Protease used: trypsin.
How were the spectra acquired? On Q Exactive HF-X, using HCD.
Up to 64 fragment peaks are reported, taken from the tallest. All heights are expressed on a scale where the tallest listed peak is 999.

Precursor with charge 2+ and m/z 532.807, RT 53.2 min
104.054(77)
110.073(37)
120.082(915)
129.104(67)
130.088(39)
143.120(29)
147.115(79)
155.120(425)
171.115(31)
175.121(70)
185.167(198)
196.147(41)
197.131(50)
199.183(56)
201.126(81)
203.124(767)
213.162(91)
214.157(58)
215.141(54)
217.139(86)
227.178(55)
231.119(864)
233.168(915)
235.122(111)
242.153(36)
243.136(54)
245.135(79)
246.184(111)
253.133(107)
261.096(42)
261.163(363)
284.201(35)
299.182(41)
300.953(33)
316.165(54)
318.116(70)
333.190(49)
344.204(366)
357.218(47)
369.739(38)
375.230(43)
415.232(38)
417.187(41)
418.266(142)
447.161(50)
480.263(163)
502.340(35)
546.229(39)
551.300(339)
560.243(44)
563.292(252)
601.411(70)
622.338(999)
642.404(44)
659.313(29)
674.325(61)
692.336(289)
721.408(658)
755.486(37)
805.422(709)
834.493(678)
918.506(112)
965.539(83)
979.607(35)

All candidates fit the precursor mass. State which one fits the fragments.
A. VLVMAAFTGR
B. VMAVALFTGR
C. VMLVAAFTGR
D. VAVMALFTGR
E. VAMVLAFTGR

VMLVAAFTGR, candidate C. Per candidate, the matched b and y ions number 7 for A, 6 for B, 10 for C, 5 for D and 6 for E.

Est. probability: 99%
Fragment annotation:
y6: 622.34
imm. F: 120.08
b2: 231.12
a2: 203.12
y8: 834.49
y7: 721.41
b3: 344.20
y5: 551.30
LV-CO internal: 185.17
y4: 480.26
LV internal: 213.16
ML-CO internal: 217.14
y9: 965.54
ML internal: 245.14
imm. M: 104.05
y1: 175.12
y3-NH3: 316.17
y3: 333.19
VAA internal: 242.15
LVA internal: 284.20
VA internal: 171.12
VA-CO internal: 143.12